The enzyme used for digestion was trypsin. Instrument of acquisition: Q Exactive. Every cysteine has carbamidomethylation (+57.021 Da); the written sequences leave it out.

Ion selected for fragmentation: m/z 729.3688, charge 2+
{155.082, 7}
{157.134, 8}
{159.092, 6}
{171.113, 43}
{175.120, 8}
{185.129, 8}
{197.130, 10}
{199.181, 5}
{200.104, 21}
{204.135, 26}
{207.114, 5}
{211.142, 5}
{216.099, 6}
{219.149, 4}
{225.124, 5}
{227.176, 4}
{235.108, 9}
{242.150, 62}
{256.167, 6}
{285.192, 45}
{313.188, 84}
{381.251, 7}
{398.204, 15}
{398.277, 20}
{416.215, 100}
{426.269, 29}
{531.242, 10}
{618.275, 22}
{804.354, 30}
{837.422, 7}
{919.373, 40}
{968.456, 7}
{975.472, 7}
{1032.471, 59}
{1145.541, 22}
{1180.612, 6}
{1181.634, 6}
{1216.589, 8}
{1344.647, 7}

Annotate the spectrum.
m/z 157.134: AI-28 internal
m/z 159.092: immonium W
m/z 171.113: b2
m/z 185.129: AI internal
m/z 199.181: II-28 internal
m/z 200.104: GAA internal
m/z 204.135: y2
m/z 227.176: II internal
m/z 242.150: b3
m/z 256.167: AAI internal
m/z 285.192: a4
m/z 313.188: b4
m/z 398.204: y4-18
m/z 398.277: a5
m/z 416.215: y4
m/z 426.269: b5
m/z 531.242: y5
m/z 618.275: y6
m/z 804.354: y7
m/z 919.373: y8
m/z 1032.471: y9
m/z 1145.541: y10
m/z 1216.589: y11
m/z 1344.647: y13

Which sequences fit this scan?
IGAAIIDWSDPDGK, secure, 99%

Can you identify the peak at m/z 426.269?
The ion at m/z 426.269 is b5, corresponding to the first 5 residues (IGAAI), charge 1+.